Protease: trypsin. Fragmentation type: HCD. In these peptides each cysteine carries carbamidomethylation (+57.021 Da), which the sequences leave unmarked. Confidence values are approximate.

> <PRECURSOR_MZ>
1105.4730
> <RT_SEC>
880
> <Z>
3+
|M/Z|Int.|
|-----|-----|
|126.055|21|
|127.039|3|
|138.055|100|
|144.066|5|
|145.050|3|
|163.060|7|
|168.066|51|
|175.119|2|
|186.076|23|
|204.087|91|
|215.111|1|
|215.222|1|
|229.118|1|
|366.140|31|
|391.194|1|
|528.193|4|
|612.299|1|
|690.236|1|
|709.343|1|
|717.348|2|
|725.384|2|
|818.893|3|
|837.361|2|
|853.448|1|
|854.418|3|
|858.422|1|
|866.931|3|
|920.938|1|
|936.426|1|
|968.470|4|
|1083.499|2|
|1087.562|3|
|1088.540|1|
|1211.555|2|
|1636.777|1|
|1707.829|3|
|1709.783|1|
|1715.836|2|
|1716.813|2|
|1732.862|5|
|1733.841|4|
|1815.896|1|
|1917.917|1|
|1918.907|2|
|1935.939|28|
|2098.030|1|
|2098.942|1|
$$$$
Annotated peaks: y1 +R (175.119) | y3 +TD (391.194) | y12^2 (717.348) | b2 +LD (229.118) | b6 (612.299) | b7 +L (725.384) | b8 +Q (853.448) | ox HexNAc fragment (138.055) | ox HexNAc fragment (144.066) | ox HexNAc-2H2O (168.066) | ox HexNAc-H2O (186.076) | ox HexNAc (204.087) | ox HexHexNAc (366.140) | ox Hex2HexNAc (528.193) | Y0^2 (866.931) | Y1^2 (968.470) | Y0 (1732.862) | Y1 (1935.939)
Candidates:
1. LDAPTNLQFVN[Glycan:HexNAc3Hex6]ETDR, very likely, 90%
Molecular formula: C134H216N24O72
Theoretical neutral mass: 3313.3978 Da
Mass error: -0.2 ppm
Cleavages seen: 7 of 14